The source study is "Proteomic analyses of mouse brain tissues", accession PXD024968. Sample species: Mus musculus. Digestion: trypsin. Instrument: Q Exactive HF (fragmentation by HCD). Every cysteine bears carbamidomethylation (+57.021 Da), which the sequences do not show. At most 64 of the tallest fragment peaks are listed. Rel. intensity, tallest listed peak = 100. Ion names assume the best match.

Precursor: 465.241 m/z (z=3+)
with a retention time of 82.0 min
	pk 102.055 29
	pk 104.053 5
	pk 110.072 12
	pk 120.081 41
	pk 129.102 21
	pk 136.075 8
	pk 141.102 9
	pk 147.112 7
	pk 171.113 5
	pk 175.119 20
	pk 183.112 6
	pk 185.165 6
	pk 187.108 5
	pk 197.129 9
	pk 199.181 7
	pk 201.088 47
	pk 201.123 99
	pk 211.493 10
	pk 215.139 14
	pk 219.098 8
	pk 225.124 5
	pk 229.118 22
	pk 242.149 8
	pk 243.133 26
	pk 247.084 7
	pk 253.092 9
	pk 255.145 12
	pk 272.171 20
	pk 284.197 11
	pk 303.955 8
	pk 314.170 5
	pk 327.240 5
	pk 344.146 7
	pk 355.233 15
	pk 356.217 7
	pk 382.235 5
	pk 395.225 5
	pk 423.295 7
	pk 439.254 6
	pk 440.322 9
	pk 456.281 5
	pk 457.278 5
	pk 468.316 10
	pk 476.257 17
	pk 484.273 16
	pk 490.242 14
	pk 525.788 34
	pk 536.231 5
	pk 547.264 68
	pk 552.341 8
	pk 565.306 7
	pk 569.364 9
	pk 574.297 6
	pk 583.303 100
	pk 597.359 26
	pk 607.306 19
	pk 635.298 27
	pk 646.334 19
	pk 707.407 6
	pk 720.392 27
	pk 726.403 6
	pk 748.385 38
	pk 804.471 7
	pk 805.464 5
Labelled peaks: no ion series assigned
Candidates: no confident match
Observed mass: 1392.701 Da